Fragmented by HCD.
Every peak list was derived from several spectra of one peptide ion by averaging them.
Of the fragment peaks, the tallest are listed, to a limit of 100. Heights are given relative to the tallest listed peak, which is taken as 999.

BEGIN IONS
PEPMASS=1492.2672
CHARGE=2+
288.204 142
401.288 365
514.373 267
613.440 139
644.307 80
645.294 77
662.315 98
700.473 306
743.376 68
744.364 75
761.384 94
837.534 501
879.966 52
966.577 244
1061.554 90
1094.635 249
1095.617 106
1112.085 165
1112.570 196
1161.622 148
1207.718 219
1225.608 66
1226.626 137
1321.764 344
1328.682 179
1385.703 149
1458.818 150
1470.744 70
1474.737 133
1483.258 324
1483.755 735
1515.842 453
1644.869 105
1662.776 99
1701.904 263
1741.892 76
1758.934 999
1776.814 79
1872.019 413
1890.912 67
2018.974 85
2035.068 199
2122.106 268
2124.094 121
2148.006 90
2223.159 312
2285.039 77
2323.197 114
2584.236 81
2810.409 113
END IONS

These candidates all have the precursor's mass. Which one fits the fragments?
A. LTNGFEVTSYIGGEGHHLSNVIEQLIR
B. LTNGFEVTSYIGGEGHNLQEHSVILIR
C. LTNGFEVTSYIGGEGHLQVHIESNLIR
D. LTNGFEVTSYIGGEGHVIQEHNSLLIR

B, sequence LTNGFEVTSYIGGEGHNLQEHSVILIR. b and y ions with a match: 21 for A, 28 for B, 21 for C and 22 for D.

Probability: 99%
What each peak is: 288.204: y2, 401.288: y3, 514.373: y4, 613.440: y5, 700.473: y6, 837.534: y7, 966.577: y8, 1094.635: y9, 1207.718: y10, 1321.764: y11, 1458.818: y12, 1515.842: y13, 1644.869: y14, 1701.904: y15, 1758.934: y16, 879.966: y16²⁺, 1872.019: y17, 2035.068: y18, 2122.106: y19, 1061.554: y19²⁺, 2223.159: y20, 1112.085: y20²⁺, 1161.622: y21²⁺, 662.315: b6, 761.384: b7, 1225.608: b11, 1662.776: b16, 1776.814: b17, 1741.892: y16-NH3, 644.307: b6-H2O, 645.294: b6-NH3, 743.376: b7-H2O, 744.364: b7-NH3, 1483.258: prec-H2O²⁺, 1483.755: prec-NH3²⁺, 1112.570: y20²⁺+i